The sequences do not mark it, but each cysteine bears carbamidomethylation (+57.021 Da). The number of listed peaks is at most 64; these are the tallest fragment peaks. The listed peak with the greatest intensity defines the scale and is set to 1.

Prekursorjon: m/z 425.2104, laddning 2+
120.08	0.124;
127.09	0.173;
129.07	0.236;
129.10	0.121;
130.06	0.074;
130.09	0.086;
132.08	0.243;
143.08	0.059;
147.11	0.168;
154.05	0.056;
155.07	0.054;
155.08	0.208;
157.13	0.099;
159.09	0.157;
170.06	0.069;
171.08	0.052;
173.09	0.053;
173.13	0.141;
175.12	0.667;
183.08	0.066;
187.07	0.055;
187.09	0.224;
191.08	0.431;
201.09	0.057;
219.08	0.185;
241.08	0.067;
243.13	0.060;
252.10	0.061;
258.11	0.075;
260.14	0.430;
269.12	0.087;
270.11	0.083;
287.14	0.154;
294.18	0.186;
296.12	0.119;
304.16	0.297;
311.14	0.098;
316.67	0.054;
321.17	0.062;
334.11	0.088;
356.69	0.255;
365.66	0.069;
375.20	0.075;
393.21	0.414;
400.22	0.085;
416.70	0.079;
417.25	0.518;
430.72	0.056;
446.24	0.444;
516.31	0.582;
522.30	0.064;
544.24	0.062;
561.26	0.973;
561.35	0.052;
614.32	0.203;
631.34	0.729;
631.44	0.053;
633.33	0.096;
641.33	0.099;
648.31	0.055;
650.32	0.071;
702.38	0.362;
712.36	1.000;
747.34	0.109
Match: M[Oxidation]ADVLER
Posterior probability: 99%
PTMs: oxidation on M1
Theoretical neutral mass: 848.4062 Da
Mass error: +0.1 ppm
Bond coverage: 6 of 6
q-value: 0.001
Neutral mass: 848.406 Da
Ion assignments: 175.12 (y_1 +R), 304.16 (y_2 +E), 417.25 (y_3 +L), 516.31 (y_4 +V), 631.34 (y_5 +D), 702.38 (y_6 +A), 219.08 (b_2 +M[Oxidation]A), 334.11 (b_3 +D), 287.14 (y_2-NH3), 400.22 (y_3-NH3), 155.08 (b_2-CH4SO), 270.11 (b_3-CH4SO), 191.08 (a_2), 393.21 (precursor-CH4SO++), 416.70 (precursor-NH3++)

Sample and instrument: The peptides come from proteins digested with trypsin. Tandem mass spectra were obtained on Q Exactive HF by means of HCD fragmentation.